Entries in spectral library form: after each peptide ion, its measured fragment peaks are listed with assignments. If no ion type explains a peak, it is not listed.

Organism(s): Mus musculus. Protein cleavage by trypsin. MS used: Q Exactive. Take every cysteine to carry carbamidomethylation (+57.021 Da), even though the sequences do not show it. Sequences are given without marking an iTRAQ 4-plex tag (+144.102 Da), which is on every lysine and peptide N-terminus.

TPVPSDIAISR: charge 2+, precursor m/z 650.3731
[145.108, 543](cleaved tag) [158.093, 66](y1-NH3) [175.119, 305](y1) [218.162, 512](a1) [245.125, 62](y2-NH3)
[246.157, 291](b1) [262.151, 59](y2) [300.119, 159](int PSD) [413.202, 71](int PSDI) [414.283, 77](a3)
[442.278, 149](b3) [484.240, 166](int PSDIA) [559.356, 549](y5) [597.326, 72](int PSDIAI) [674.382, 64](y6)
[761.417, 95](y7) [841.443, 62](y8-NH3) [858.468, 693](y8) [957.541, 63](y9) [1036.580, 58](y10-H2O)
[1054.590, 999](y10)
P(correct): 0.99

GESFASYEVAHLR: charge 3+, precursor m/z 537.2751
[102.055, 90](E immonium) [110.071, 139](H immonium) [120.081, 191](F immonium) [136.076, 999](Y immonium) [145.108, 306](cleaved tag)
[175.119, 353](y1) [209.103, 107](int AH) [213.135, 133](y3²⁺) [248.653, 77](y4²⁺) [288.203, 162](y2)
[293.113, 84](int YE) [308.173, 437](int VAH) [331.174, 146](b2) [353.704, 72](y6-H2O²⁺) [400.195, 163](b3-H2O)
[408.236, 108](y3-NH3) [418.206, 383](b3) [421.257, 117](int VAHL) [425.262, 283](y3) [479.273, 69](y4-NH3)
[496.300, 696](y4) [547.264, 326](b4-H2O) [565.275, 508](b4) [595.368, 690](y5) [636.312, 557](b5)
[695.350, 70](a6) [705.334, 640](b6-H2O) [706.401, 129](y6-H2O) [723.344, 349](b6) [724.411, 579](y6)
[868.398, 108](b7-H2O) [887.476, 193](y7) [974.507, 151](y8) [1015.451, 119](b8)
P(correct): 0.99

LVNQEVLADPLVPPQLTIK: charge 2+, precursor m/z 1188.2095
[145.109, 189](cleaved tag) [183.149, 52](int PL-CO) [211.144, 45](int PL) [226.118, 93](int PQ) [230.198, 94](a1)
[243.108, 35](int NQ) [258.193, 228](b1) [273.204, 29](y1-H2O) [291.214, 315](y1) [323.171, 173](int PPQ)
[339.202, 31](int PQL) [357.261, 191](b2) [372.151, 45](int NQE) [397.208, 30](int LADP) [404.299, 220](y2)
[422.239, 50](int VPPQ) [436.255, 151](int PPQL) [443.309, 36](a3) [471.221, 56](int VNQE) [471.305, 258](b3)
[505.346, 195](y3) [537.303, 173](int PPQLT) [571.367, 74](a4) [582.338, 33](b4-NH3) [599.363, 340](b4)
[618.430, 107](y4) [632.378, 104](int PLVPPQ) [650.387, 93](int PPQLTI) [700.411, 104](a5) [711.380, 93](b5-NH3)
[728.406, 691](b5) [729.468, 34](y5-NH3) [746.492, 49](y5) [799.481, 35](a6) [810.446, 58](b6-NH3)
[827.475, 419](b6) [843.541, 213](y6) [922.586, 82](y7-H2O) [940.595, 999](y7) [1011.599, 49](b8)
[1109.600, 42](b9-NH3) [1126.625, 106](b9) [1249.800, 52](y10)
P(correct): 0.99

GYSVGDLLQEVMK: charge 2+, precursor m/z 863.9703
[101.071, 28](Q immonium) [136.076, 64](Y immonium) [145.109, 152](cleaved tag) [159.112, 31](int SV-CO) [174.135, 192](a1)
[187.107, 27](int SV) [202.130, 435](b1) [227.175, 30](int LL) [229.118, 38](int DL) [242.149, 68](int LQ)
[258.108, 105](int QE) [272.123, 48](int VGD) [286.139, 88](int GDL) [291.214, 646](y1) [337.199, 270](a2)
[355.233, 34](int LLQ) [357.177, 59](int QEV) [359.156, 32](int SVGD) [365.194, 281](b2) [371.193, 69](int LQE)
[399.223, 62](int GDLL) [422.255, 704](y2) [424.231, 217](a3) [434.215, 622](b3-H2O) [452.226, 452](b3)
[470.259, 26](int DLLQ) [484.276, 29](int LLQE) [521.324, 350](y3) [523.299, 176](a4) [533.284, 251](b4-H2O)
[551.294, 158](b4) [608.316, 124](b5) [632.356, 94](y4-H2O) [650.366, 267](y4) [705.330, 40](b6-H2O)
[723.343, 999](b6) [760.410, 70](y5-H2O) [761.401, 151](y5-NH3) [778.425, 176](y5) [808.433, 46](a7)
[836.427, 400](b7) [891.510, 144](y6) [949.512, 156](b8) [1004.593, 115](y7) [1077.571, 66](b9)
[1119.619, 33](y8) [1176.642, 164](y9) [1206.613, 81](b10) [1275.702, 44](y10) [1362.736, 32](y11)
P(correct): 0.99

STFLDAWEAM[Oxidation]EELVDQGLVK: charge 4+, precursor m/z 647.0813
[101.071, 47](Q immonium) [120.081, 272](F immonium) [145.108, 189](cleaved tag) [159.092, 434](W immonium) [186.087, 74](int QG)
[215.139, 99](int EL-CO) [243.133, 115](int EL) [244.093, 77](int DQ) [277.085, 89](int M[Oxidation]E) [291.215, 999](y1)
[390.283, 430](y2) [402.247, 86](y6²⁺) [480.260, 159](b3) [503.369, 135](y3) [560.390, 234](y4)
[593.345, 166](b4) [708.368, 373](b5) [779.406, 432](b6) [803.477, 107](y6) [1094.529, 124](b8)
P(correct): 0.99

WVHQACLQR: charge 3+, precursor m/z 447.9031
[101.071, 264](Q immonium) [110.071, 965](H immonium) [112.087, 100](R-NH3 immonium) [133.043, 181](C(cam) immonium) [145.108, 619](cleaved tag)
[158.092, 242](y1-NH3) [175.119, 999](y1) [284.161, 110](b3²⁺) [286.151, 159](y2-NH3) [303.177, 239](y2)
[331.188, 440](b1) [348.190, 153](b4²⁺) [416.261, 228](y3) [430.257, 313](b2) [539.321, 159](a3)
[567.316, 123](b3) [576.292, 337](y4) [647.329, 401](y5) [758.361, 181](y6-NH3) [775.388, 157](y6)
P(correct): 0.99